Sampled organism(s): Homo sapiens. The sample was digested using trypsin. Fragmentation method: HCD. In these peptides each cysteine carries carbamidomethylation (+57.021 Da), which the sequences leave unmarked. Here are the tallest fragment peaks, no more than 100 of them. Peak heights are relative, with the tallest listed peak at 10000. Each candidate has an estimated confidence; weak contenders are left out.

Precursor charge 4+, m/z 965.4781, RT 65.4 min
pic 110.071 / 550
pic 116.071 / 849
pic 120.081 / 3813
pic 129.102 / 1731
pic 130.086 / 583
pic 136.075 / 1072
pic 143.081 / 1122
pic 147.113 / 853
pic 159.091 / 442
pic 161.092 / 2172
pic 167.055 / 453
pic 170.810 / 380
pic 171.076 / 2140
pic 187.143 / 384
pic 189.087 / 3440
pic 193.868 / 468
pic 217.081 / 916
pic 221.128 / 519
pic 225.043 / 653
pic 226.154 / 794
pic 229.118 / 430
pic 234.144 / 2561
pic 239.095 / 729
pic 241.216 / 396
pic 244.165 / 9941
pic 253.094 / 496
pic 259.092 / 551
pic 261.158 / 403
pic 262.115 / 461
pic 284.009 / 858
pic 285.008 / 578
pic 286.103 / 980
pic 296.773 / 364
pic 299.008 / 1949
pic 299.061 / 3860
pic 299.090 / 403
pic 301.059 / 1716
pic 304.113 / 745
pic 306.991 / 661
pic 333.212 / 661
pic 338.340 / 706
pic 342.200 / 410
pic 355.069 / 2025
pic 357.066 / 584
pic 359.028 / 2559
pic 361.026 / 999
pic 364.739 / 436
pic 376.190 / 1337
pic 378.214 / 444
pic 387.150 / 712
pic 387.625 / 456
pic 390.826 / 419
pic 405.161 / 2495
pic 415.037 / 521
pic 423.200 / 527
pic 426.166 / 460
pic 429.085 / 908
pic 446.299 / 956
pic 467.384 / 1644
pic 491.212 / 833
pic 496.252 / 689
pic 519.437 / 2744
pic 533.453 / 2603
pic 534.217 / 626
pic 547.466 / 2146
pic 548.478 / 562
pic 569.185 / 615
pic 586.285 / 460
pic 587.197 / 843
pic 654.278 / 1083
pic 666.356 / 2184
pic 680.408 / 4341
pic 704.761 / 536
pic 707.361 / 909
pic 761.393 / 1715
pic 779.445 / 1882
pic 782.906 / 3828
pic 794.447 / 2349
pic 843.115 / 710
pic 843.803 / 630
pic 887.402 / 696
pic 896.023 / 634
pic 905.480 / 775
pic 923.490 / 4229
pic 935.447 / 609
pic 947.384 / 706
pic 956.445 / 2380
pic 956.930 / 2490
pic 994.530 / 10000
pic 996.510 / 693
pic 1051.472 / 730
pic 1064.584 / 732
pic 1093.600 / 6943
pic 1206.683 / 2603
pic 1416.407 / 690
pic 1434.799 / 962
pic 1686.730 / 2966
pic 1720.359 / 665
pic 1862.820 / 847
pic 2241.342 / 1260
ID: STDTFNYATYHTLEEIYDFLDLLVAENPHLVSK
ID confidence: 0.90
PTMs: none
Elemental formula: C177H260N40O57
Calculated mass: 3857.8676 Da
Intensity explained: 41%
Species: Homo sapiens
Measured neutral mass: 3857.883 Da
Residues the ladder does not order: S1-T2, F5-L20, D21-L22, P28-H29
Assigned peaks:
- 147.113: y1 +K
- 234.144: y2 +S
- 333.212: y3 +V
- 446.299: y4 +L
- 680.408: y6 +PH
- 794.447: y7 +N
- 923.490: y8 +E
- 994.530: y9 +A
- 1093.600: y10 +V
- 1206.683: y11 +L
- 1434.799: y13 +DL
- 189.087: b2 +ST
- 304.113: b3 +D
- 405.161: b4 +T
- 129.102: y1-H2O
- 130.086: y1-NH3
- 171.076: b2-H2O
- 286.103: b3-H2O
- 387.150: b4-H2O
- 534.217: b5-H2O
- 161.092: a2
- 342.200: int LDL
- 426.166: int YDF
- 491.212: int DFLD
- 110.071: imm(H)
- 120.081: imm(F)
- 136.075: imm(Y)